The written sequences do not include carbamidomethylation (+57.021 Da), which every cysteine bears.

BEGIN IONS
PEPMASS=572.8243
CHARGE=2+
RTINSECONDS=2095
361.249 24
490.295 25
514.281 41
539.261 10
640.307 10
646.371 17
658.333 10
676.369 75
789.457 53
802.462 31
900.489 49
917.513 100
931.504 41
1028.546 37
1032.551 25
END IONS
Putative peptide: VQQIWETLK
Posterior probability: 99%
Modifications: none; Elemental formula: C53H85N13O15; Calculated mass: 1143.6288 Da; Intensity explained: 74%; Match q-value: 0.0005; Order taken from the database: V1-Q2, T7-K9
Matched peaks:
  917.513 y7+
  676.369 y5+
  789.457 y6+
  900.489 y7-NH3+
  514.281 y8-H2O++
  1028.546 y8-NH3+
  490.295 y4+
  361.249 y3+

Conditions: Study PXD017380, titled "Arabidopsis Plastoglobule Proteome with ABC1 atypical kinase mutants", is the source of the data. In terms of species, the sample is from Arabidopsis thaliana. Experimental condition: strain: Col-0; time: 2.5 weeks growth; medium: soil, 16 hour photoperiod. Protein cleavage by trypsin. The instrument in this experiment was Q Exactive.